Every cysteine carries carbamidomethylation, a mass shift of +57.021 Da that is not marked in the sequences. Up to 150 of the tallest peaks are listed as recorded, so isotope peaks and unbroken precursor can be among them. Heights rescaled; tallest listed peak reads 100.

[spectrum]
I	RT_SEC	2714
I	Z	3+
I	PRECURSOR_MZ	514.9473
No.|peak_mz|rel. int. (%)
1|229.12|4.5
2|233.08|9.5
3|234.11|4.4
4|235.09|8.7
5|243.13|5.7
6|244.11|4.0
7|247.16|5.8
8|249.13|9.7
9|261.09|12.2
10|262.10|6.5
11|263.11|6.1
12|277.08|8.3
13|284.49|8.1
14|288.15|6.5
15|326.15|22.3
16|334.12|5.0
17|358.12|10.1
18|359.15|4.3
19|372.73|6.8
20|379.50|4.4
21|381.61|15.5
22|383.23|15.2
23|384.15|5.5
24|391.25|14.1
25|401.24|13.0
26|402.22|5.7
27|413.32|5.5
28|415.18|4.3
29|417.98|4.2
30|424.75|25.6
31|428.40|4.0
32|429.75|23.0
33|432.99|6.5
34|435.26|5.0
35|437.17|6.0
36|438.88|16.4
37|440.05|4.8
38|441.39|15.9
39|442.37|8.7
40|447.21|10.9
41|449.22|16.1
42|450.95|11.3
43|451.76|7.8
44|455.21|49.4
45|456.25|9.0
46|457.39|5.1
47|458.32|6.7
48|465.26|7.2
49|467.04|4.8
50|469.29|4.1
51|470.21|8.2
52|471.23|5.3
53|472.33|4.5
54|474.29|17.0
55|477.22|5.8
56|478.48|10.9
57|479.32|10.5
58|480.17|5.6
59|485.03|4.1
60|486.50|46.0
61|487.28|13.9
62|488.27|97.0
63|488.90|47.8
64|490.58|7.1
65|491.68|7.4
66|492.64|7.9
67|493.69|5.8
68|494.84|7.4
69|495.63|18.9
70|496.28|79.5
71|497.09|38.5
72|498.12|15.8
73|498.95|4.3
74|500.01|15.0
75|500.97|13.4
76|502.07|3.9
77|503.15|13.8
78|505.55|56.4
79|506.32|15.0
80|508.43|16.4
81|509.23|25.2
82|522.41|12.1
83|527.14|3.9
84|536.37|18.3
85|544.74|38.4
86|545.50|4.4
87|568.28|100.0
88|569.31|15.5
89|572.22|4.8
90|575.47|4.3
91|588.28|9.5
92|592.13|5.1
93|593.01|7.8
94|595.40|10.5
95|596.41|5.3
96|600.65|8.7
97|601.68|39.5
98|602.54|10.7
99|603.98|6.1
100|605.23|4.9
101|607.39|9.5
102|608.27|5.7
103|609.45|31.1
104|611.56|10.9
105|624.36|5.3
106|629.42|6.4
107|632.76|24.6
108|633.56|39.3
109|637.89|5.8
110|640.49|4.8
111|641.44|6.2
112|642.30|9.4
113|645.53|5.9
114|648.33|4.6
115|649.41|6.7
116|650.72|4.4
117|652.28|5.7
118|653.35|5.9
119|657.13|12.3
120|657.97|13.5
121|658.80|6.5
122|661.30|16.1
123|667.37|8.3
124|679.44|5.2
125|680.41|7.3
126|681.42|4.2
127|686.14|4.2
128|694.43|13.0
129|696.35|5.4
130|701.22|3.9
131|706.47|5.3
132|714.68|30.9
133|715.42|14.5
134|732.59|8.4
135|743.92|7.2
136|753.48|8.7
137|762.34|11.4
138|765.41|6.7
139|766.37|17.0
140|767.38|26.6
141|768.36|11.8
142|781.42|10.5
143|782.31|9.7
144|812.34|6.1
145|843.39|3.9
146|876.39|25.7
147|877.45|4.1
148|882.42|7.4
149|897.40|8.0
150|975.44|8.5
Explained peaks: 326.15 y3 +GIH, 455.21 y4 +E, 568.28 y5 +L, 667.37 y6 +V, 781.42 y7 +N, 391.25 y7++, 882.42 y8 +T, 661.30 b5, 762.34 b6 +T, 381.61 b6++, 876.39 b7 +N, 438.88 b7++, 975.44 b8 +V, 488.27 b8++, 544.74 b9++ +L, 609.45 b10++ +E, 509.23 prec-H2O+++, 456.25 y4 isotope, 569.31 y5 isotope, 877.45 b7 isotope
Peptide candidates:
1. RIYDITNVLEGIH | 0.99
Modifications: none
Theoretical neutral mass: 1541.8202 Da
Precursor mass error: -0.1 ppm
Intensity explained: 27%
Bond coverage: 6 of 12
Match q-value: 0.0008
Observed mass: 1541.820 Da
Order not shown by the fragments: R1-I5, G11-H13

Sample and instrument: Sample details: run type: standard; material: synthetic tryptic peptide pool. The instrument in this experiment was Orbitrap Fusion ETD; ions were fragmented by CID. Fragment tolerance: 0.5 m/z. Material: synthetic peptides.